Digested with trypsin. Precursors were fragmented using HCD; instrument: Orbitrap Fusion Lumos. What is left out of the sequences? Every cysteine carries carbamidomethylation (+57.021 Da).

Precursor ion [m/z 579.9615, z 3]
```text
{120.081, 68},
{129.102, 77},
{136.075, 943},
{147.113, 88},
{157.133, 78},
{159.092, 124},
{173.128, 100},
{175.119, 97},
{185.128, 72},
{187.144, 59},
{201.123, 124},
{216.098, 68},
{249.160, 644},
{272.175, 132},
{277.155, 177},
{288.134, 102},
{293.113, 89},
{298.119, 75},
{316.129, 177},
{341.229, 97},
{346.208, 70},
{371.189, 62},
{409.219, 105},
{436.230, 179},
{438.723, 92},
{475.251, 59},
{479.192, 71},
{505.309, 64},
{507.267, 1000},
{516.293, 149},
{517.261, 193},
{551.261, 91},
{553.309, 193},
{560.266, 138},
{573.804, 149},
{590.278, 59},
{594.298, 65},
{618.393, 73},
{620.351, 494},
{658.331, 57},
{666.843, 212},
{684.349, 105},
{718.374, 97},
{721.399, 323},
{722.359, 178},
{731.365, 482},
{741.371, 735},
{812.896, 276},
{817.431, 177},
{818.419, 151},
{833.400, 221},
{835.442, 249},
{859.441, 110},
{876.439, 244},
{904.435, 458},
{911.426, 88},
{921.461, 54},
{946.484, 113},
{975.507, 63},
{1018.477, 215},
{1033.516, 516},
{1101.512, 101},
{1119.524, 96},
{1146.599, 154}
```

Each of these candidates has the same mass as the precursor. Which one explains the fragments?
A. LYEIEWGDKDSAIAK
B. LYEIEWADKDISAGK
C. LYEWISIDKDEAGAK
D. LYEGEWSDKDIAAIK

C, peptide LYEWISIDKDEAGAK. Ion matches (b and y): 5 for A, 5 for B, 15 for C and 7 for D.

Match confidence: confident, 99%
Interpreted peaks: 147.113 = y1+, 346.208 = y4+, 475.251 = y5+, 590.278 = y6+, 718.374 = y7+, 833.400 = y8+, 946.484 = y9+, 1033.516 = y10+, 517.261 = y10++, 1146.599 = y11+, 573.804 = y11++, 666.843 = y12++, 731.365 = y13++, 812.896 = y14++, 277.155 = b2+, 129.102 = y1-H2O+, 201.123 = y2-NH3+, 658.331 = y12-NH3++, 722.359 = y13-H2O++, 249.160 = a2+, 288.134 = internal-EW-CO, 293.113 = internal-YE, 298.119 = internal-EW-H2O, 316.129 = internal-EW, 479.192 = internal-YEW, 136.075 = imm Y, 159.092 = imm W